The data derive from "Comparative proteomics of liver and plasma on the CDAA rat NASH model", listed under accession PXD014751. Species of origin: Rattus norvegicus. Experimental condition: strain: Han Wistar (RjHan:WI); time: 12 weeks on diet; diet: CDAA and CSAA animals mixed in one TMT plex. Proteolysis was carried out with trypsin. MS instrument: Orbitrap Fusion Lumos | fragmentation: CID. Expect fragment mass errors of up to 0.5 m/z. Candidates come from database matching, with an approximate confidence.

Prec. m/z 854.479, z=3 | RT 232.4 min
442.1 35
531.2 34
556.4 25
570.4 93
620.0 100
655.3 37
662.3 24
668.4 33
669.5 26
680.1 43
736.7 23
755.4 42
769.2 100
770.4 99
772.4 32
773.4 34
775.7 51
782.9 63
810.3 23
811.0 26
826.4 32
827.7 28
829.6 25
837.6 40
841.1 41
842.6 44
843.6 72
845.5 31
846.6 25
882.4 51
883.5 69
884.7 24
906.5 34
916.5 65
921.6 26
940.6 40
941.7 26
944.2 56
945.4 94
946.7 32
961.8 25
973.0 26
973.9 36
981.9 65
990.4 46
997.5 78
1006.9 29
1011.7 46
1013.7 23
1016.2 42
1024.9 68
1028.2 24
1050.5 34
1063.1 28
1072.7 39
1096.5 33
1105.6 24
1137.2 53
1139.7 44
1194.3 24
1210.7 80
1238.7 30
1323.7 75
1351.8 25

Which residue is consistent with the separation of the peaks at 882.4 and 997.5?
The gap amounts to 115.1; the matching residue is aspartate (D) at residue mass 115.0.

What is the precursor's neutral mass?
2560.415 Da, found by subtracting 1.00728 from the m/z and multiplying the difference by 3.

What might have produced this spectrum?
[TMT6plex]-VNIVDLQQVINVDLTHIENR
Confidence: secure, 99%

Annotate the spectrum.
y10 at 1210.7; y8 at 997.5; y11 at 1323.7; b6 at 883.5; b12²⁺ at 782.9; b18²⁺ at 1137.2; y7 at 882.4; b7 at 1011.7; b8 at 1139.7; b16²⁺ at 1016.2; b17²⁺ at 1072.7; b4 at 655.3; y4 at 531.2; y9 at 1096.5; y5 at 668.4; b9 at 1238.7; b3 at 556.4; b10 at 1351.8; y11²⁺ at 662.3; b19²⁺ at 1194.3

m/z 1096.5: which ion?
Ion y9 is the peak at m/z 1096.5: the last 9 residues (VDLTHIENR), charge 1+.

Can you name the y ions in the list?
y4, y5, y7, y8, y9, y10 and y11.

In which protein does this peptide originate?
E3 UFM1-protein ligase 1 (Ufl1, B2GV24), residues 77 to 96.